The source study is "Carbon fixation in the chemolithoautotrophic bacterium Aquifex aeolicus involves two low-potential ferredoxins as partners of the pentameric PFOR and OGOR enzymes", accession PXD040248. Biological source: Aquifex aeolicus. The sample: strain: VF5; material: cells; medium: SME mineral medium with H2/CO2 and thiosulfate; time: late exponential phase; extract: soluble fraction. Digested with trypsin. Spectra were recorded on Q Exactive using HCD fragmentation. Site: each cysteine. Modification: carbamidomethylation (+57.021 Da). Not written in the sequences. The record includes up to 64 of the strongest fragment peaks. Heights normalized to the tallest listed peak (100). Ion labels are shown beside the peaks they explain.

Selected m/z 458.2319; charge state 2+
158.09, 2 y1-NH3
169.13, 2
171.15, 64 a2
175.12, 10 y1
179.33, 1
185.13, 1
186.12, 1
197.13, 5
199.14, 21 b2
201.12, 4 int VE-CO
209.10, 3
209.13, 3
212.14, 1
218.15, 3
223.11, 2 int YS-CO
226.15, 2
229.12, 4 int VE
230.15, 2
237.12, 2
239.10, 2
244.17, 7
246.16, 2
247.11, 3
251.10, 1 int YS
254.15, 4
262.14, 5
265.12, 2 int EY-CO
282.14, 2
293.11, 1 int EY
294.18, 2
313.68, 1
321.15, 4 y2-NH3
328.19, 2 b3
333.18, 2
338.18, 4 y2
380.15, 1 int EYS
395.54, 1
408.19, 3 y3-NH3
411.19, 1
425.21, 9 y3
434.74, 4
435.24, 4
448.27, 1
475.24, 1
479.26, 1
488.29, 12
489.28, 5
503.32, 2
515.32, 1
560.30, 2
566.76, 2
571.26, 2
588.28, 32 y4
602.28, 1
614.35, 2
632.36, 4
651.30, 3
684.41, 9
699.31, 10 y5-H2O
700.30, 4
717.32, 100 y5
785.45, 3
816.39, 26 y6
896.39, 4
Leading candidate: VVEYSYR
Assignment confidence: high
PTMs: none | Molecular formula: C42H62N10O13 | Calculated mass: 914.4498 Da | Precursor mass error: -0.6 ppm | Bond coverage: 6 of 6 | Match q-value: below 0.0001 | Source protein: Histidine--tRNA ligase (hisS, O66522) | Location: 347-353